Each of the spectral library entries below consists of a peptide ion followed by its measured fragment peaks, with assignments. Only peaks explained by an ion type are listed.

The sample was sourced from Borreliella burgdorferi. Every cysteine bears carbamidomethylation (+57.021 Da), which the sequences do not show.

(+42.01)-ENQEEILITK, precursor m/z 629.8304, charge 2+
101.071 ... 209 imm(Q)
102.055 ... 107 imm(E)
129.102 ... 999 y1-H2O
130.086 ... 331 y1-NH3
147.113 ... 828 y1
258.109 ... 165 a2
361.245 ... 689 y3
474.329 ... 590 y4
478.277 ... 184 y8-H2O 2+
587.414 ... 408 y5
716.458 ... 587 y6
845.498 ... 741 y7
956.532 ... 374 y8-NH3
973.557 ... 200 y8
Probability: 98%